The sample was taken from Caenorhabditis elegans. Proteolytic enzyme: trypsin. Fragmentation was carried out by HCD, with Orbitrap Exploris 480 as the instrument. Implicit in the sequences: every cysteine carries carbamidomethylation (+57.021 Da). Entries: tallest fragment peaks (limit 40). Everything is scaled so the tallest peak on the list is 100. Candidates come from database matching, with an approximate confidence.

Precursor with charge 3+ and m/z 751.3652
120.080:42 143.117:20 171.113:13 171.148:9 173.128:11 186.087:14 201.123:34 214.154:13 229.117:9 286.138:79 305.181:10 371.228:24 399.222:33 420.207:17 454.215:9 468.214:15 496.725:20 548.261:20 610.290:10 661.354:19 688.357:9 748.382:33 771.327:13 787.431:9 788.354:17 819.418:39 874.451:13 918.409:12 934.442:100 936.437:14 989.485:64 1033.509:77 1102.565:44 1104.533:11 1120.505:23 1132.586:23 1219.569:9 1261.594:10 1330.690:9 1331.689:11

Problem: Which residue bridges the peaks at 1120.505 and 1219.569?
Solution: The match is valine (V): gap 99.064, residue mass 99.068.

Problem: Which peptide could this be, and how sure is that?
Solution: VTGGNTGSNFGQVVDASLQDSAK
Conf.: very strong
Lower-ranked matches: n/a

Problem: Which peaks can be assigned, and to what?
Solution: 305.18 is y3 | 420.21 is y4 | 548.26 is y5 | 661.35 is y6 | 748.38 is y7 | 819.42 is y8 | 934.44 is y9 | 1033.51 is y10 | 1132.59 is y11 | 201.12 is b2 | 788.35 is b9 | 1120.51 is b12 | 1219.57 is b13 | 771.33 is b9-NH3 | 173.13 is a2 | 186.09 is int GQ | 286.14 is int VDA | 120.08 is imm F

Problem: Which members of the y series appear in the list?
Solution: y3, y4, y5, y6, y7, y8, y9, y10 and y11.

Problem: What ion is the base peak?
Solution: The signal at m/z 934.442 is annotated y9: the last 9 residues (DASLQDSAK), charge 1+.